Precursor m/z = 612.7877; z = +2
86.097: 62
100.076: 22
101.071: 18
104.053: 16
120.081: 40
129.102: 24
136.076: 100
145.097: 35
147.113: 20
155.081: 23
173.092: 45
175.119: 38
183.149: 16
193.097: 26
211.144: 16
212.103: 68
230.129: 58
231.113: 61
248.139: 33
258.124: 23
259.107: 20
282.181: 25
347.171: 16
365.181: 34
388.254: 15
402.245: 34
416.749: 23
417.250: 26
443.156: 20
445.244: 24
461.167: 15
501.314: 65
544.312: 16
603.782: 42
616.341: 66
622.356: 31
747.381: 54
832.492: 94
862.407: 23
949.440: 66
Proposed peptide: QFSDMDVNLR
P(correct): 99%
PTMs: none; Monoisotopic mass: 1223.5605 Da; Share of listed intensity explained: 42%; Bond coverage: 7 of 9; Protein match: Mannosyl-oligosaccharide glucosidase (mogs, A0A8C4EEN3); Position in protein: 123-132; Observed mass: 1223.561 Da; Order not fixed by the main ion series: Q1-F2, N8-L9
Fragment annotation: 86.10 -> imm. L/I, 101.07 -> a1, 104.05 -> imm. M, 120.08 -> imm. F, 175.12 -> y1, 248.14 -> a2, 258.12 -> b2-18, 259.11 -> b2-17, 402.25 -> y3, 461.17 -> b4-17, 501.31 -> y4, 603.78 -> prec-18^2, 616.34 -> y5, 747.38 -> y6, 862.41 -> y7, 949.44 -> y8

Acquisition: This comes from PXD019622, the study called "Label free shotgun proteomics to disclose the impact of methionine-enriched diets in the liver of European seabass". The sample analysed here came from Dicentrarchus labrax. Conditions of this sample: material: liver; time: 85 days of feeding. Digest: trypsin. The data come from Q Exactive.